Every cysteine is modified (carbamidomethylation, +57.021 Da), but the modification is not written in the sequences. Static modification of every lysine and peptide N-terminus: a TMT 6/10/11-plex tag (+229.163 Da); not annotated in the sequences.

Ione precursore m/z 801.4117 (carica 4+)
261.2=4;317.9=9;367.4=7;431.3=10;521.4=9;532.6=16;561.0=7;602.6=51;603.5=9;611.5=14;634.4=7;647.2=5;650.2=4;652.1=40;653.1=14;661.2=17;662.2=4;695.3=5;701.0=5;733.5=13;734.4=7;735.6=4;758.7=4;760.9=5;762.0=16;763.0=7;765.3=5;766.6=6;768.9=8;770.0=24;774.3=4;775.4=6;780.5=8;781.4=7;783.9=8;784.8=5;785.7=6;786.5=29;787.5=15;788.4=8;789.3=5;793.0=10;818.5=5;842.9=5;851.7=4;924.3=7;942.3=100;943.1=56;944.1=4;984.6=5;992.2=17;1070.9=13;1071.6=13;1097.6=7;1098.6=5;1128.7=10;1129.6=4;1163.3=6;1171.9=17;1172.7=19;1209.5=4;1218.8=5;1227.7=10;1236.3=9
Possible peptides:
* GPHLVQSDGTVPFW[Dioxidation]AHAGNAIPSADQIR (prob. 0.30)
Fragment ions: b3(2+) = 261.2, b4(2+) = 317.9, b6(2+) = 431.3, b3 = 521.4, b8(2+) = 532.6, b9(2+) = 561.0, y5 = 602.6, y5 13C = 603.5, b10(2+) = 611.5, b4 = 634.4, b11-H2O(2+) = 652.1, b11(2+) = 661.2, b5 = 733.5, b5 13C = 734.4, b20(3+) = 768.9, y7 = 786.5, y7 13C = 787.5, y17(2+) = 942.3, y20(2+) = 1070.9, y22(2+) = 1171.9

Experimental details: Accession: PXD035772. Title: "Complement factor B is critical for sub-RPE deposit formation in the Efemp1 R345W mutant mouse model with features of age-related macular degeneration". Taxon: Mus musculus. Proteins were cut into peptides with trypsin. Recorded with CID fragmentation (instrument: Orbitrap Fusion Lumos). Low-resolution MS/MS; allow 0.5 m/z on fragment masses.